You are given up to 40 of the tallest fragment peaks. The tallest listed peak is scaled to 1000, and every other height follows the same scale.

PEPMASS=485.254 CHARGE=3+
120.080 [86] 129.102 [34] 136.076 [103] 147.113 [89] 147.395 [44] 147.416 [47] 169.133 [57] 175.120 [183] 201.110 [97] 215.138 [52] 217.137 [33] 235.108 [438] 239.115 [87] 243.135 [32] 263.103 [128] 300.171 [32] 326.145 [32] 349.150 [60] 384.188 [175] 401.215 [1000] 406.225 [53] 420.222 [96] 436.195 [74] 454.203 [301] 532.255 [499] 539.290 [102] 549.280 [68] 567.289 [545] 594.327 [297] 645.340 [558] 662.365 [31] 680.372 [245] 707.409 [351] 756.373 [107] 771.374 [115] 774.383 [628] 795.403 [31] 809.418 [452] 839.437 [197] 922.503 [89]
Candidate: THSQLLELMPER
Confidence: high
Modifications: none
Matched intensity: 70%
Bond coverage: 9 of 11
Measured neutral mass: 1452.740 Da
Residues whose order the peaks leave open: T1-H2, P10-E11
Annotated peaks:
120.080 [86] [?] 129.102 [34] [?] 136.076 [103] [?] 147.113 [89] [?] 147.395 [44] [?] 147.416 [47] [?] 169.133 [57] [?] 175.120 [183] [y1] 201.110 [97] [y3²⁺] 215.138 [52] [internal LE-CO] 217.137 [33] [?] 235.108 [438] [?] 239.115 [87] [b2] 243.135 [32] [internal LE] 263.103 [128] [?] 300.171 [32] [?] 326.145 [32] [b3] 349.150 [60] [?] 384.188 [175] [y3-NH3] 401.215 [1000] [y3] 406.225 [53] [?] 420.222 [96] [?] 436.195 [74] [b4-H2O] 454.203 [301] [b4] 532.255 [499] [y4] 539.290 [102] [a5] 549.280 [68] [b5-H2O] 567.289 [545] [b5] 594.327 [297] [?] 645.340 [558] [y5] 662.365 [31] [b6-H2O] 680.372 [245] [b6] 707.409 [351] [?] 756.373 [107] [y6-H2O] 771.374 [115] [?] 774.383 [628] [y6] 795.403 [31] [?] 809.418 [452] [b7] 839.437 [197] [?] 922.503 [89] [b8]

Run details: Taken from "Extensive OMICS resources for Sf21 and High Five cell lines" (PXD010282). Species listed for the study: Spodoptera frugiperda and Trichoplusia ni. The sample: strain: High Five; material: cells; extract: tryptic peptides, high pH reversed-phase prefractionated; method: MaxQuant Andromeda peak list, HCD FTMS. Proteins were cut into peptides with trypsin. The peak lists were processed by MaxQuant, which moves fragments of known charge to their 1+ m/z.